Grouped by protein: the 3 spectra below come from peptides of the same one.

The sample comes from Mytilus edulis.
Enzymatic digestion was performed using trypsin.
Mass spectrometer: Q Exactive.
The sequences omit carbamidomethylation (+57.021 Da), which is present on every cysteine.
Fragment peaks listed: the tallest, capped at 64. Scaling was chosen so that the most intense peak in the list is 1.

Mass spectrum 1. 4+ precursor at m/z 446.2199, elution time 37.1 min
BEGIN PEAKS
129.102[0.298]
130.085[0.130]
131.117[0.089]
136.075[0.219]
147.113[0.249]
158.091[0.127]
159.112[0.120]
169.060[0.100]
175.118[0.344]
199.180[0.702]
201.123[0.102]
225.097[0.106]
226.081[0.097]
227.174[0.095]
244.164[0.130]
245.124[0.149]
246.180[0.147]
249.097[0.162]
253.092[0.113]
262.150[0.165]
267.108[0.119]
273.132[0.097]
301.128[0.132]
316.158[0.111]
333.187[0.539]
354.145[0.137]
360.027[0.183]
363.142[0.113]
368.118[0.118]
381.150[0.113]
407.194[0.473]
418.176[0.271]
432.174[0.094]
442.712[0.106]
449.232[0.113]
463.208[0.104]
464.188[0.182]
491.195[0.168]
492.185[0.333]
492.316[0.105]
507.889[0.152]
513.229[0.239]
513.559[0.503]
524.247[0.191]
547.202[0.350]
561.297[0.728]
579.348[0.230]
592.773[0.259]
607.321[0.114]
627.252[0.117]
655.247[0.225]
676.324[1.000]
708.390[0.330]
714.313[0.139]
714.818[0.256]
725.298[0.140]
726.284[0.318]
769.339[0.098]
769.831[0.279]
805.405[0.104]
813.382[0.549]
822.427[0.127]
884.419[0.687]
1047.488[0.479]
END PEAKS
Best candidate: LIQNEHYAHDDIASR [almost certain]
Annotation:
ion	m/z
y6+	676.324
y5+	561.297
a2+	199.180
y8+	884.419
y7+	813.382
y3+	333.187
y9+	1047.488
y7++	407.194
y1+	175.118
y13-NH3++	769.831
y10++	592.773
imm Y	136.075
y9++	524.247
y2+	262.150
int EH-H2O	249.097
y2-NH3+	245.124
y12++	714.313
int HY	301.128
y1-NH3+	158.091
int EH	267.108
int HDD	368.118
int NEH	381.150
int HD	253.092
int NEH-H2O	363.142
y3-NH3+	316.158
y8++	442.712
int HD-CO	225.097
y13-H2O++	769.339
int HY-CO	273.132
b2+	227.174

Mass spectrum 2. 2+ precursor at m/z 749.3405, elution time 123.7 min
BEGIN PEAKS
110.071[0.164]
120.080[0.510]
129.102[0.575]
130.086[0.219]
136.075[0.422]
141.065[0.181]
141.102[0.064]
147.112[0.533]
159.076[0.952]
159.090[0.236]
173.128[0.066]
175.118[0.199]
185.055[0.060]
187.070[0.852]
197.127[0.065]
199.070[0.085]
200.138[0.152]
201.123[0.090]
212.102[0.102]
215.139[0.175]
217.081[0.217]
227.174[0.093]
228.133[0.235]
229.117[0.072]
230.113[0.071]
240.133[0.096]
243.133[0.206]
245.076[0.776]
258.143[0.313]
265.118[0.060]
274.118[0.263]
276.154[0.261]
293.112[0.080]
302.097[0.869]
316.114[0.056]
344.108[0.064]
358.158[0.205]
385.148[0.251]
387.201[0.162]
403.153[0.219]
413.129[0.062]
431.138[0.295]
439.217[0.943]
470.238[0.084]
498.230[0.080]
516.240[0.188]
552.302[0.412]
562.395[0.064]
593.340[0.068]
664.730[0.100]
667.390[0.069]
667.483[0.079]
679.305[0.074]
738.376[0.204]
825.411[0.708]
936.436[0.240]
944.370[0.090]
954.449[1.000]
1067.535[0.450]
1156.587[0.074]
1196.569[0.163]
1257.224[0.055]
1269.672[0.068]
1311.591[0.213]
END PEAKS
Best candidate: DADELESWIYEK [almost certain]
Annotation:
ion	m/z
y7+	954.449
a2+	159.076
y3+	439.217
b3+	302.097
b2+	187.070
int DE	245.076
y6+	825.411
y1-H2O+	129.102
y1+	147.112
y8+	1067.535
imm Y	136.075
y4+	552.302
y2-H2O+	258.143
b4+	431.138
int SW	274.118
y2+	276.154
y7-H2O+	936.436
imm W	159.090
y1-NH3+	130.086
int ES	217.081
y10+	1311.591
int EL	243.133
int DEL	358.158
y5+	738.376
int LESW	516.240
int EL-CO	215.139
y9+	1196.569
int SWI	387.201
int ES-H2O	199.070
int YE	293.112
b4-H2O+	413.129
int YE-CO	265.118
int ADE	316.114

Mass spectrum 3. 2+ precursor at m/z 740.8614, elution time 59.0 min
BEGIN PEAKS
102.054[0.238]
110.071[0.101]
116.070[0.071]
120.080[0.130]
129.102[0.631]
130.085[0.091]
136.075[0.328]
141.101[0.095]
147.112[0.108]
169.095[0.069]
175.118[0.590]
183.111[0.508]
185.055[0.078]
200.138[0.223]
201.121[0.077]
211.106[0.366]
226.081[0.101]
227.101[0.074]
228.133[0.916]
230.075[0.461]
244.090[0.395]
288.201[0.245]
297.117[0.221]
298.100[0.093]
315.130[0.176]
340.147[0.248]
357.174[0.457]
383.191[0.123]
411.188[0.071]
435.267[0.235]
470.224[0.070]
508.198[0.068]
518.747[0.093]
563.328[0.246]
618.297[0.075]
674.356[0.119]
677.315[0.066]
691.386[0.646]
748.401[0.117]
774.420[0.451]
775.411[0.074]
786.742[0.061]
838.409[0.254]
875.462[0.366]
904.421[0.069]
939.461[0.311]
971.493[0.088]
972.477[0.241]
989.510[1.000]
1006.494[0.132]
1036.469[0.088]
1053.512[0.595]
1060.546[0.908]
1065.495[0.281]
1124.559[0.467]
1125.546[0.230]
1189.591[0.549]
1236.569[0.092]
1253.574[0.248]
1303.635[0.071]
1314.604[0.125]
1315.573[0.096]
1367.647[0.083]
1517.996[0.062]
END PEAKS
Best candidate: LNEANTM[+15.9949]QQFLR [almost certain]
Annotation:
ion	m/z
y8-CH4SO+	989.510
b2+	228.133
y9-CH4SO+	1060.546
y5+	691.386
y8+	1053.512
y1+	175.118
y10-CH4SO+	1189.591
y9+	1124.559
b3+	357.174
y6-CH4SO+	774.420
int NE	244.090
y7-CH4SO+	875.462
b2-NH3+	211.106
y7+	939.461
y6+	838.409
b3-NH3+	340.147
y10+	1253.574
y4+	563.328
y2+	288.201
imm E	102.054
y3+	435.267
a2+	200.138
int NEA-H2O	297.117
int NEA	315.130
imm F	120.080
y5-NH3+	674.356
int NE-H2O	226.081
y8-NH3++	518.747
y10-NH3+	1236.569
y8-NH3+	1036.469
y11+	1367.647
y10-H2O++	618.297
y11-CH4SO+	1303.635
b4-NH3+	411.188

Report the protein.
SPTA (MEDL_68691, A0A8S3VPY6).